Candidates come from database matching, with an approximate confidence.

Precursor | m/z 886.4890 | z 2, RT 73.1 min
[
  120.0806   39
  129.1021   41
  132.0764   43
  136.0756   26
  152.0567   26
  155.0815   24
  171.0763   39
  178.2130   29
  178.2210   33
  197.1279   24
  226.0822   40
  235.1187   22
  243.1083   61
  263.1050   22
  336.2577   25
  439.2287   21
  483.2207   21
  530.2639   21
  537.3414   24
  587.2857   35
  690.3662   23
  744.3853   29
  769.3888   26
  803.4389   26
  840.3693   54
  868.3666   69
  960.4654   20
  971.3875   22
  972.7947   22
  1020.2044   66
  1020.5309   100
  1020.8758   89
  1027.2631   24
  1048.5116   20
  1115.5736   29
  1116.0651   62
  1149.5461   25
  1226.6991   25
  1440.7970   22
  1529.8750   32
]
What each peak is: y9 (1020.53), b2 +PV (197.13), b5 +LNI (537.34), b11 (1226.70), b13 +IT (1440.80), y2-H2O (243.11), immonium F (120.08)
Best candidate: PVLNITNKQAFITAQN
Confidence: highly likely, 90%
Mods: none; Molecular formula: C79H130N22O24; Error: +0.3 ppm; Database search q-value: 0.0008; Protein: Carbamoyl-phosphate synthase [ammonia], mitochondrial (CPS1, P31327); Position in protein: 321-336; Taxon: Homo sapiens; Neutral mass: 1770.963 Da; Order not shown by the fragments: P1-V2, L3-I5, T6-N7, K8-F11, I12-T13, A14-N16

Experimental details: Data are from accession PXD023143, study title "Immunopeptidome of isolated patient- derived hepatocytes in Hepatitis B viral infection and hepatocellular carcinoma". Species: Homo sapiens. Conditions of this sample: extract: HLA-I bound peptides (immunoprecipitation). The experiment did not involve protease digestion of the sample. Note that the data were acquired on Orbitrap Fusion Lumos with HCD fragmentation.